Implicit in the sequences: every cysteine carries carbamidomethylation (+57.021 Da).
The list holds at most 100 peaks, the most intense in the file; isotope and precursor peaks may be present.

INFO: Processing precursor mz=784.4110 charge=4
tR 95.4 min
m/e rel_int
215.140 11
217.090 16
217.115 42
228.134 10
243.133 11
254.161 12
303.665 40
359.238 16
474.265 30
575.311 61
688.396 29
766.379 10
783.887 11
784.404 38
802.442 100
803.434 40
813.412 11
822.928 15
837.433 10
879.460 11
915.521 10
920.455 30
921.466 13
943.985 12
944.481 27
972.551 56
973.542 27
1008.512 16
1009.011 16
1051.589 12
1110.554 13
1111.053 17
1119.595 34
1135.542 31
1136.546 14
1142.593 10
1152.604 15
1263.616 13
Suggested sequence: RPGGPQQQASQKPNGLLEEFGINLTDIAR (firm)
Mods: none
Chemical formula: C135H220N42O44
Error: -3.8 ppm
Cleavages seen: 15 of 28
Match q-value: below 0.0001
Protein match: ATP-dependent Clp protease ATP-binding subunit (IGS65_005135, A0AAX1JZI0)
Protein positions: 98-126
Precursor neutral mass: 3133.615 Da
Stretches of unproven order: R1-P2, G3-A9, S10-Q11, K12-G15, I27-R29
Identified fragments: y(3) +IAR = 359.238; y(4) +D = 474.265; y(5) +T = 575.311; y(6) +L = 688.396; y(7) +N = 802.442; y(8) +I = 915.521; y(9) +G = 972.551; y(10) +F = 1119.595; b(2) +RP = 254.161; b(9) = 920.455; b(11) +SQ = 1135.542; b(15)++ = 766.379; b(16)++ +L = 822.928; b(17)++ +L = 879.460; b(18)++ +E = 943.985; b(19)++ +E = 1008.512; b(21)++ +FG = 1110.554; prec++++ = 784.404; int LT = 215.140; int IN = 228.134; int LE = 243.133; b(9) isotope = 921.466; b(19)++ isotope = 1009.011; b(21)++ isotope = 1111.053; b(11) isotope = 1136.546

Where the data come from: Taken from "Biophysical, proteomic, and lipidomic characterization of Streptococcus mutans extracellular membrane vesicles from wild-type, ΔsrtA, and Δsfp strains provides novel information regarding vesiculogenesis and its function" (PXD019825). Sample: Streptococcus mutans serotype C. Cleavage enzyme: trypsin. MS/MS acquired on Q Exactive HF.